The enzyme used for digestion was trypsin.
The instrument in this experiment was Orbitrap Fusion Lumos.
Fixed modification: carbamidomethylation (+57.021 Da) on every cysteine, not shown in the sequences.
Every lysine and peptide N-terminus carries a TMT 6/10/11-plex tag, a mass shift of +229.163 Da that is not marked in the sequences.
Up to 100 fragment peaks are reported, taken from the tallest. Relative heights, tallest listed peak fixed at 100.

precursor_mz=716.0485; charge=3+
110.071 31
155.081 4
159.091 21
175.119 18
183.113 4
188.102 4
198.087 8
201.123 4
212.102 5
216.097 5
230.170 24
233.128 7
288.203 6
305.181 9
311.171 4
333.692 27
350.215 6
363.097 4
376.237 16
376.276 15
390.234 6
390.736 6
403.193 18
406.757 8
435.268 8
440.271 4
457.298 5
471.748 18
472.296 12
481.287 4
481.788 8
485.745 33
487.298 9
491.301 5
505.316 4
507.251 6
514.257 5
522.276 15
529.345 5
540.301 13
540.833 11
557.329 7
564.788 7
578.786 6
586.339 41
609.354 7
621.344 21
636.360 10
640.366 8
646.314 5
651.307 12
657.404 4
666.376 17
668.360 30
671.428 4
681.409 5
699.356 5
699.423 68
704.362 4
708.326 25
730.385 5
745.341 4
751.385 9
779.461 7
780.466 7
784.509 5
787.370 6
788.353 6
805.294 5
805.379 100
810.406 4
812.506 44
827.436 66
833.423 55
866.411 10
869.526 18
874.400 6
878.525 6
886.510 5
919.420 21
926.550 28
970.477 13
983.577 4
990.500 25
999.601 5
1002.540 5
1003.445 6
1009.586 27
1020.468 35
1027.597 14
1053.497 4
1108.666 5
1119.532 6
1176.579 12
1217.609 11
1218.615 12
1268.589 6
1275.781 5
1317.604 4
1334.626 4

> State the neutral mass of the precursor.
M = (m/z − 1.00728) × 3 = 2145.124 Da.

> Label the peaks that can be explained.
- 175.119: y1+
- 198.087: internal GGT-H2O
- 212.102: internal PGG
- 216.097: internal GGT
- 230.170: intact tag
- 403.193: y9++
- 440.271: b2-NH3+
- 457.298: b2+
- 507.251: y5+
- 586.339: b3+
- 651.307: y7+
- 671.428: a4+
- 681.409: b4-H2O+
- 699.423: b4+
- 708.326: y8+
- 784.509: a5+
- 787.370: y9-H2O+
- 788.353: y9-NH3+
- 805.379: y9+
- 812.506: b5+
- 869.526: b6+
- 919.420: y10+
- 926.550: b7+
- 999.601: a8+
- 1003.445: y11-NH3+
- 1009.586: b8-H2O+
- 1020.468: y11+
- 1027.597: b8+
- 1119.532: y12+
- 1317.604: y15-NH3+
- 1334.626: y15+

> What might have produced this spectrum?
NLELLGGTVTNPGGSGTSSR [near certain]

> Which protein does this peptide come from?
Syntaxin binding protein 2 (STXBP2, A0ABI8ABW8), residues 451 to 470.

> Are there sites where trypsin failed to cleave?
There are none.

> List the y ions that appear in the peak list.
y1, y5, y7, y8, y9, y10, y11, y12 and y15.

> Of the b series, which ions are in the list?
b2, b3, b4, b5, b6, b7 and b8.